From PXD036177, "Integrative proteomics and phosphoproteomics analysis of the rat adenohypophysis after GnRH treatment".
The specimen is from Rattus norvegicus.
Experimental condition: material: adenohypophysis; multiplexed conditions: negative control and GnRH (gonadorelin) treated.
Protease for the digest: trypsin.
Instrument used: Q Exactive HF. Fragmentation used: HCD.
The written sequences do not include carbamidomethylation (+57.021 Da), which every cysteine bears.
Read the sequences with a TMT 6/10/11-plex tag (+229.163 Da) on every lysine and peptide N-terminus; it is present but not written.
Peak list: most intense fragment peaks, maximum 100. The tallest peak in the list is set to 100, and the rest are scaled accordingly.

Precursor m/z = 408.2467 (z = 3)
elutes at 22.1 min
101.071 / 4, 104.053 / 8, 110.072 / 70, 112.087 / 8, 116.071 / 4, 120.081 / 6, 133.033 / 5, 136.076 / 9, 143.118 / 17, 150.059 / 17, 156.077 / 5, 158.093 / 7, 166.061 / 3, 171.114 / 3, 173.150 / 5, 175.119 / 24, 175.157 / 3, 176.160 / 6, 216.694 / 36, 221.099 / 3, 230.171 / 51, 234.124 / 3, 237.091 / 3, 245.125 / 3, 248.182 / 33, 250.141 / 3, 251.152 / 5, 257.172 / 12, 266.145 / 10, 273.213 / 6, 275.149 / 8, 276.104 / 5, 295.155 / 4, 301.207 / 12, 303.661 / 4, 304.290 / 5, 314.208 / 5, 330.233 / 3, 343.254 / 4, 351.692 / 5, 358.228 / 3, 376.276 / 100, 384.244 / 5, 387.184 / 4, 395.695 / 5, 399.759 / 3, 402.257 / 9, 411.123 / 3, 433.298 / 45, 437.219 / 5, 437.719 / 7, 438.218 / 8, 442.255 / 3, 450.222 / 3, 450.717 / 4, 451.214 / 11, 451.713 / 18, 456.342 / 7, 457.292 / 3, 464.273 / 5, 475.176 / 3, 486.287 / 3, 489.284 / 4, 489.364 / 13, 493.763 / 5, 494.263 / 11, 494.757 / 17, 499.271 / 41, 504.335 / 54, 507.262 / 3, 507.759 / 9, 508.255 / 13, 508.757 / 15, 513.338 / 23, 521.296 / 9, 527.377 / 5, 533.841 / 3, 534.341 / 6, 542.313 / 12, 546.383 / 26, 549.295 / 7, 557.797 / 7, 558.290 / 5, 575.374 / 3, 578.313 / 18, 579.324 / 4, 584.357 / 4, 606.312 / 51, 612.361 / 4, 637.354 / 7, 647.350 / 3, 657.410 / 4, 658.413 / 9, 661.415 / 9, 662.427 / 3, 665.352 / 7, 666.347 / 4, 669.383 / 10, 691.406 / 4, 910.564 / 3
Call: ATM(+15.99)GLAGK - secure
PTMs: oxidation on M3 | Precursor error: +2.1 ppm | Intensity explained: 33% | Bonds covered: 7 of 7 | Protein match: Alpha-1,3/1,6-mannosyltransferase ALG2 (Alg2, A6KJG8) | Precursor neutral mass: 1221.718 Da | Residues whose order the peaks leave open: none
Fragment ions:
104.05 → imm(M)
230.17 → intact tag
273.21 → a1
301.21 → b1
376.28 → y1
384.24 → b2-H2O
402.26 → b2
433.30 → y2
504.34 → y3
521.30 → a3
542.31 → b4-CH4SO
549.30 → b3
606.31 → b4
657.41 → y5-NH3